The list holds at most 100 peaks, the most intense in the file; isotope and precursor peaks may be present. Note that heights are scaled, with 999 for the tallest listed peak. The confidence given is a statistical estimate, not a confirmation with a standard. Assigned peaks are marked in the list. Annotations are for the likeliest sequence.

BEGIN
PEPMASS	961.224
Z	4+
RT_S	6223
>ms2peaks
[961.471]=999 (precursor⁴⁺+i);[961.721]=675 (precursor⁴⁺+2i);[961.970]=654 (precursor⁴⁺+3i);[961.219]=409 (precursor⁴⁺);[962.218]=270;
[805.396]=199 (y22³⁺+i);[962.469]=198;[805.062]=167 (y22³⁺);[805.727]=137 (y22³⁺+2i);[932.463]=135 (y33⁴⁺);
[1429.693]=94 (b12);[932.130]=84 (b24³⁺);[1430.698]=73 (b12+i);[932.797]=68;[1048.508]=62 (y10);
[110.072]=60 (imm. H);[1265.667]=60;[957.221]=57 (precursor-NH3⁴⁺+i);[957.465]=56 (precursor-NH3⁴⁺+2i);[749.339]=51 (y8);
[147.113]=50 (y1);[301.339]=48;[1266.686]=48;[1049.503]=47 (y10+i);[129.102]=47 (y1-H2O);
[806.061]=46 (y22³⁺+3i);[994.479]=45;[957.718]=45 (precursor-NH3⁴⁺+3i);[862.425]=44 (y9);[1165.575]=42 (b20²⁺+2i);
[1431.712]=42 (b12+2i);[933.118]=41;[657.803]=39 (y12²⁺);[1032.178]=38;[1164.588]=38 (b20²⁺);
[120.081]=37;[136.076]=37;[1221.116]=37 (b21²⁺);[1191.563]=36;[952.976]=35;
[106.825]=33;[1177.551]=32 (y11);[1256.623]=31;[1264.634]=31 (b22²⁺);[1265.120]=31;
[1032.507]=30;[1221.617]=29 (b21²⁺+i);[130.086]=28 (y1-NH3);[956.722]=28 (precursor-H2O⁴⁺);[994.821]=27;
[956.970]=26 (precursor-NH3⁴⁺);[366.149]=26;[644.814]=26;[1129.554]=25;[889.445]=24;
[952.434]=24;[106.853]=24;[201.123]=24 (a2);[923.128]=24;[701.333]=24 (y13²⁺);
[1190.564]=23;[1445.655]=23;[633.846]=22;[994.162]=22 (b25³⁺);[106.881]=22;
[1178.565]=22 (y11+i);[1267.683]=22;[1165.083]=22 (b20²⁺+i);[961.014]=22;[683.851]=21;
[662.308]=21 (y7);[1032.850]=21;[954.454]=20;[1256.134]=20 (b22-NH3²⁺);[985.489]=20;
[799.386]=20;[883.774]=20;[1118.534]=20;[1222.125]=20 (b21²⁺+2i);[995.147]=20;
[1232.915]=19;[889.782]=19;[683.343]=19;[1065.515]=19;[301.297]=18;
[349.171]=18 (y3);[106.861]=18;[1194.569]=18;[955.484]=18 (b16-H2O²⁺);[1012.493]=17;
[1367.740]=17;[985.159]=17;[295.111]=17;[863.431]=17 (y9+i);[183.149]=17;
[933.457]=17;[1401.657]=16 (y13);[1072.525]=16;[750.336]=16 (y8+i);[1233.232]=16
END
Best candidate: DLVTRLMEVEQDQRITAEEAISHEWISGNAASDK
Posterior probability: 90%
Mods: none
Calculated mass: 3840.8588 Da
Bond coverage: 12 of 33
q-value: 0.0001
Organism: Mus musculus
Precursor neutral mass: 3840.867 Da
Stretches of unproven order: L2-D12, Q13-A20, G28-A31, S32-D33

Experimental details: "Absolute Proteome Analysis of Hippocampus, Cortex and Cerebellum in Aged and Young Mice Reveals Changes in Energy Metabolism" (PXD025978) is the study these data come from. This one is from Mus musculus. Experimental condition: strain: C57BL/10J; extract: SDS lysate, MED FASP LysC and trypsin digest. Enzyme: trypsin. Instrument: Q Exactive HF (fragmentation by HCD).